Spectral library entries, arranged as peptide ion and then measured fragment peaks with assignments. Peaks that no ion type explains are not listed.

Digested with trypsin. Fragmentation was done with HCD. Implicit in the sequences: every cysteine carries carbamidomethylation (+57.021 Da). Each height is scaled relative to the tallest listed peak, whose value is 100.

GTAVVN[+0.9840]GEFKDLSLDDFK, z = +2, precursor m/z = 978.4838
120.081 14 Imm-F
129.102 17 y1-H2O
147.113 15 y1
212.103 100 b3-H2O
230.113 31 b3
294.181 42 y2
301.187 44 a4
311.171 12 b4-H2O
329.182 61 b4
409.208 14 y3
707.346 18 y12²⁺
724.350 26 y6
764.859 39 y13²⁺
814.397 21 y14²⁺
837.436 22 y7
952.459 23 y8
1227.625 16 y10
1413.678 14 y12
1528.729 70 y13
1627.787 26 y14
Confidence: firm

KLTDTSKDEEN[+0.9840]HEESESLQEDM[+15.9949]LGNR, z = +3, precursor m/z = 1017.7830
175.119 21 y1
242.186 32 b2
346.182 38 y3
458.261 51 b4
606.301 54 y5
764.841 87 b13²⁺
786.372 19 y7-CH4SO
829.366 54 b14²⁺
850.372 51 y7
872.878 20 b15²⁺
914.431 38 y8-CH4SO
928.395 21 b16-H2O²⁺
928.895 35 b16-NH3²⁺
937.397 47 b16²⁺
972.405 33 b17-NH3²⁺
978.429 58 y8
996.451 100 prec-CH4SO³⁺
1011.780 59 prec-H2O³⁺
1114.548 38 y10-CH4SO
1147.545 21 b10
1178.542 46 y10
1262.576 22 b11
1289.034 22 y22-NH3²⁺
1297.547 20 y22²⁺
1298.039 48 y22²⁺ M+1
1330.616 46 y12-CH4SO
1373.578 39 b24-NH3²⁺
1394.617 39 y12
1459.673 43 y13-CH4SO
1523.658 45 y13
Confidence: good

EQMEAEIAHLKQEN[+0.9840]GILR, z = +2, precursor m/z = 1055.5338
175.119 18 y1
240.098 8 b2-H2O
258.108 14 b2
261.090 9 internal ME
371.138 9 b3-H2O
389.148 9 b3
458.308 100 y4
500.181 8 b4-H2O
571.218 7 b5-H2O
573.336 28 y5
696.902 7 y12²⁺
702.378 8 y6
718.270 11 b6
796.940 9 y14²⁺
797.445 11 y14²⁺ M+1
830.436 19 y7
902.391 8 b8
926.981 11 y16²⁺
958.533 31 y8
1021.440 7 b9-H2O
1039.451 10 b9
1046.528 45 prec-H2O²⁺
1071.618 25 y9
1152.535 14 b10
1208.672 36 y10
1279.711 33 y11
1392.795 14 y12
1652.765 19 b14
Confidence: firm

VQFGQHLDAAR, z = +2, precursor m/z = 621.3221
110.072 11 Imm-H
120.081 7 Imm-F
158.093 5 y1-NH3
175.119 29 y1
200.140 5 a2
211.108 24 b2-NH3
228.135 59 b2
246.156 5 y2
251.151 5 internal HL
317.193 54 y3
333.156 8 internal QFG
341.686 20 y6²⁺
432.221 29 b4
434.225 10 y8²⁺
507.760 28 y9²⁺
545.305 37 y5
562.784 21 y10-H2O²⁺
563.279 30 y10-NH3²⁺
682.364 52 y6
793.396 7 b7-NH3
810.425 11 b7
850.417 6 y8-NH3
867.444 61 y8
997.488 8 y9-NH3
1014.512 100 y9
Confidence: firm